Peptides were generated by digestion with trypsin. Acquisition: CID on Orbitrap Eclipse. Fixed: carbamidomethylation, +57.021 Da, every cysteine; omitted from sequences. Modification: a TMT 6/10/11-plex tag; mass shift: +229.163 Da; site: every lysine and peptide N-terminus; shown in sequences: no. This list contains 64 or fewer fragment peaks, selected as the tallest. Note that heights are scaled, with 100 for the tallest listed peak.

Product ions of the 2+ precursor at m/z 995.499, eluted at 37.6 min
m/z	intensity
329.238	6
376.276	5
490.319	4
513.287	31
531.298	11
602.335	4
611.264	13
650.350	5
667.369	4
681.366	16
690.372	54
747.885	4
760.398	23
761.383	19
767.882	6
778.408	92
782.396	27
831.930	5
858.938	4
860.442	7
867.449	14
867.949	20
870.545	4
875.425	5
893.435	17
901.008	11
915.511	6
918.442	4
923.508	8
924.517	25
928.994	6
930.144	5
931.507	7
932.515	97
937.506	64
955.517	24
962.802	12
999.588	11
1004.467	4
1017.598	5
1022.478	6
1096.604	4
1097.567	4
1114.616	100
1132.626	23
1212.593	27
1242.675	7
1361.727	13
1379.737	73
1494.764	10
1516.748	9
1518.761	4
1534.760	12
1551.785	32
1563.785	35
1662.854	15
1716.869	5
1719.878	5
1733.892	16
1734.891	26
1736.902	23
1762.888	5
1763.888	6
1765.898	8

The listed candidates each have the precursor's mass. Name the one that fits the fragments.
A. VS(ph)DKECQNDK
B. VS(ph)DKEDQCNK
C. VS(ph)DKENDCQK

(B)
Matched b and y ion counts: 10 for A, 14 for B and 10 for C.

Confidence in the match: 0.99
Assignments:
329.24 → b(1)+
376.28 → y(1)+
490.32 → y(2)+
513.29 → b(3)-H3PO4+
602.34 → internal-DKE
611.26 → b(3)+
650.35 → y(3)+
681.37 → y(7)-H2O++
690.37 → y(7)++
747.89 → y(8)++
760.40 → y(4)-H2O+
761.38 → y(4)-NH3+
778.41 → y(4)+
782.40 → y(9)-H3PO4++
870.55 → b(4)-H3PO4+
875.43 → y(5)-H2O+
893.44 → y(5)+
999.59 → b(5)-H3PO4+
1004.47 → y(6)-H2O+
1022.48 → y(6)+
1097.57 → b(5)+
1114.62 → b(6)-H3PO4+
1212.59 → b(6)+
1242.68 → b(7)-H3PO4+
1361.73 → y(7)-H2O+
1379.74 → y(7)+
1494.76 → y(8)+
1516.75 → b(9)-H3PO4+
1563.79 → y(9)-H3PO4+